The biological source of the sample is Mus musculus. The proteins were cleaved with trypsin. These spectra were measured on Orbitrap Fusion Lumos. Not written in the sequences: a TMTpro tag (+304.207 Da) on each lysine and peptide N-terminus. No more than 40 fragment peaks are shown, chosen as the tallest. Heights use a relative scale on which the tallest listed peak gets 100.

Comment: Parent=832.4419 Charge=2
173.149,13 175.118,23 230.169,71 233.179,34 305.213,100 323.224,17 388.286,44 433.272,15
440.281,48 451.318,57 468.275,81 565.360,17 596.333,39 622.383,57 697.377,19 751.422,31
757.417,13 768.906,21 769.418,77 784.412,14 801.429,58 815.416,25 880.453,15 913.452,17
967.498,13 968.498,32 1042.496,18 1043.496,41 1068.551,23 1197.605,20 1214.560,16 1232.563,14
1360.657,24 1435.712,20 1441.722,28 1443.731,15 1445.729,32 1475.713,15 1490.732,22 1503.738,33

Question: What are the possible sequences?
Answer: YQTSEEGNK (secure)

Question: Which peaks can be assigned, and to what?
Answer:
451.318,y1
565.360,y2
622.383,y3
751.422,y4
967.498,y6
1068.551,y7
468.275,b1
596.333,b2
697.377,b3
784.412,b4
913.452,b5
1042.496,b6
440.281,a1
305.213,tag ion